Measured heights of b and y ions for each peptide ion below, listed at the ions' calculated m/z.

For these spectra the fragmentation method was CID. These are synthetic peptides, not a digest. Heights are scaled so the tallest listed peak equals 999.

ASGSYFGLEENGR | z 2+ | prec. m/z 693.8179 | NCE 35
232.140	34	y2
303.130	26	b4
346.183	115	y3
359.180	9	y6²⁺
461.225	10	y8²⁺
466.193	123	b5
475.226	268	y4
542.757	57	y9²⁺
586.273	70	y10²⁺
604.269	545	y5
613.262	183	b6
614.783	232	y11²⁺
658.299	100	y12²⁺
670.283	50	b7
717.353	178	y6
774.374	999	y7
783.367	156	b8
912.410	104	b9
921.442	895	y8
1041.452	65	b10
1084.506	228	y9
1155.495	36	b11
1171.538	27	y10
1212.517	20	b12
1228.559	24	y11
1315.591	1	y12

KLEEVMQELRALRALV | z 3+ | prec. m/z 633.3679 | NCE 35
186.118	2	b3²⁺
231.170	13	y2
242.186	22	b2
286.200	9	y5²⁺
300.174	9	b5²⁺
302.207	4	y3
371.229	33	b3
399.769	19	y7²⁺
456.311	250	y8²⁺
458.309	24	y4
494.244	6	b8²⁺
500.271	25	b4
520.832	25	y9²⁺
550.786	42	b9²⁺
571.393	60	y5
584.862	83	y10²⁺
599.340	51	b5
642.430	24	y6
650.382	149	y11²⁺
664.356	18	b11²⁺
699.916	177	y12²⁺
720.898	15	b12²⁺
730.380	46	b6
764.437	295	y13²⁺
798.531	22	y7
798.948	22	b13²⁺
828.959	975	y14²⁺
834.467	24	b14²⁺
858.439	14	b7
885.501	999	y15²⁺
891.009	143	b15²⁺
911.615	11	y8
987.482	57	b8
1040.657	6	y9
1100.566	5	b9
1168.716	1	y10
1440.788	2	b12

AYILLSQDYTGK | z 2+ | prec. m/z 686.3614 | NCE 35
204.134	24	y2
235.108	107	b2
305.182	108	y3
348.192	247	b3
356.169	1	y6²⁺
399.685	1	y7²⁺
456.227	8	y8²⁺
461.276	312	b4
468.245	90	y4
512.769	10	y9²⁺
569.311	180	y10²⁺
574.360	435	b5
583.272	142	y5
650.843	9	y11²⁺
661.392	124	b6
711.331	215	y6
789.451	53	b7
798.363	999	y7
904.477	64	b8
911.447	516	y8
1024.531	352	y9
1067.541	115	b9
1137.615	78	y10
1168.589	96	b10
1225.610	11	b11
1300.678	1	y11

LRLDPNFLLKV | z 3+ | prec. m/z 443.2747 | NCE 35
180.136	2	y3²⁺
192.142	1	b3²⁺
236.678	41	y4²⁺
246.181	104	y2
249.655	11	b4²⁺
270.192	9	b2
298.182	12	b5²⁺
310.213	205	y5²⁺
355.203	409	b6²⁺
359.265	972	y3
367.234	5	y6²⁺
383.277	7	b3
415.760	500	y7²⁺
428.737	823	b7²⁺
472.349	667	y4
473.274	193	y8²⁺
485.279	378	b8²⁺
498.303	368	b4
529.816	7	y9²⁺
541.821	228	b9²⁺
595.356	25	b5
605.869	999	b10²⁺
619.418	283	y5
709.399	172	b6
733.461	9	y6
830.513	1	y7
856.468	80	b7
969.552	18	b8
1082.636	86	b9

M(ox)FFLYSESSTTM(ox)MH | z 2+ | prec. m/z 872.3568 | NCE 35
287.117	27	y2
295.111	117	b2
405.660	11	y7²⁺
434.153	99	y3
442.180	527	b3
470.181	9	y8²⁺
535.200	160	y4
555.264	223	b4
595.229	28	y10²⁺
636.248	147	y5
718.327	382	b5
723.280	381	y6
725.305	115	y12²⁺
805.359	111	b6
810.312	481	y7
934.401	140	b7
939.355	247	y8
1021.434	142	b8
1026.387	999	y9
1108.466	58	b9
1189.450	816	y10
1209.513	61	b10
1302.534	381	y11
1310.561	34	b11
1449.603	185	y12
1457.596	28	b12
1588.637	78	b13